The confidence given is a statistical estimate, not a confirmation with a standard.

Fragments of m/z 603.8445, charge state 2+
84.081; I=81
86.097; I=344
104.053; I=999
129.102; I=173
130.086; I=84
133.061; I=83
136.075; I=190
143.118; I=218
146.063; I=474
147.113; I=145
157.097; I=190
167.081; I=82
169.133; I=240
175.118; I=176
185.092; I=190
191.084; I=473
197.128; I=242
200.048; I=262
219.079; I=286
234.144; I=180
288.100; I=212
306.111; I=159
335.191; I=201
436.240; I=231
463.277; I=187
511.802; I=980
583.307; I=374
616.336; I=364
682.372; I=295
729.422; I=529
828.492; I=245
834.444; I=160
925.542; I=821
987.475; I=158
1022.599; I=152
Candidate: PSPPVLSGPTVR
Confidence: 99%
Elemental formula: C54H91N15O16
Calculated monoisotopic mass: 1205.6768 Da
Intensity explained: 47%
Source protein: Tyrosine-protein phosphatase non-receptor type substrate 1 (SIRPA, O46631)
Position in protein: 148-159
Species: Bos taurus
Neutral mass: 1205.674 Da
Peak identities: 175.118 y1 | 616.336 y6 | 729.422 y7 | 828.492 y8 | 925.542 y9 | 463.277 y9(2+) | 1022.599 y10 | 511.802 y10(2+) | 185.092 b2 | 167.081 b2-H2O | 157.097 a2 | 169.133 internal PV-CO | 197.128 internal PV | 86.097 Imm-L/I

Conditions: The sample originates from Bos taurus. Recorded for this sample: strain: TBL20 (BL20 infected with Theileria annulata Hissar); material: extracellular vesicles from culture supernatant; treatment: Theileria annulata infection; time: 12 hours conditioning; medium: RPMI with 20% EV-depleted fetal calf serum; extract: ultracentrifugation EV pellet, tryptic digest. Proteins were subjected to digestion with trypsin. Run on Q Exactive.